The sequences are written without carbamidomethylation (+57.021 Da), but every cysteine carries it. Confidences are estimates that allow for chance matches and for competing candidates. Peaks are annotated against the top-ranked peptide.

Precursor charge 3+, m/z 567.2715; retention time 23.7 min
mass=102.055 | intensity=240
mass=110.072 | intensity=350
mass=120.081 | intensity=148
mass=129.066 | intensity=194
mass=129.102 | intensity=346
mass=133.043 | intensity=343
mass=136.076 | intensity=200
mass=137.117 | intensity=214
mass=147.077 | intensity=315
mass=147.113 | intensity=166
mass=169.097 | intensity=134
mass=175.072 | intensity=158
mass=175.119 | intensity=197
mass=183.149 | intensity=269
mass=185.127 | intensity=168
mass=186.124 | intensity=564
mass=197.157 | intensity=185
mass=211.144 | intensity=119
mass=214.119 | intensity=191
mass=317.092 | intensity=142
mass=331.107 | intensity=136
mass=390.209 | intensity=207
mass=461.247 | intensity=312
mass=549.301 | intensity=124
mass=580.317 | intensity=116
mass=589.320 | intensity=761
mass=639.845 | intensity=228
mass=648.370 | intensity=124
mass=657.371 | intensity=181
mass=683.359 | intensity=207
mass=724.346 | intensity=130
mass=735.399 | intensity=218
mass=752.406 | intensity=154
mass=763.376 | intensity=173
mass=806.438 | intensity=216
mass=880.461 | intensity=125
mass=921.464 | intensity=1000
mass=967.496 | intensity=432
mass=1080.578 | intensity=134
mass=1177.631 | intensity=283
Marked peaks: 147.113: y1, 752.406: y6, 880.461: y7, 967.496: y8, 1080.578: y9, 1177.631: y10, 589.320: y10 2+, 639.845: y11 2+, 683.359: y12 2+, 763.376: y13 2+, 175.072: b2, 129.102: y1-H2O, 580.317: y10-H2O 2+, 317.092: b3-H2O, 147.077: a2, 133.043: imm(C(cam)), 136.076: imm(Y)
Top hit: SSCSTPLSQANRYTK (good)
Theoretical neutral mass: 1698.7995 Da; Matched intensity: 43%; Bond coverage: 9 of 14; Source protein: Eukaryotic translation initiation factor 4E transporter (EIF4ENIF1, Q9NRA8)

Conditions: The biological source of the sample is Homo sapiens. Experimental condition: strain: HEK293; material: cells; extract: total proteome; method: SILAC labelling; fraction: 11. For digestion, trypsin was used. Ions fragmented via HCD.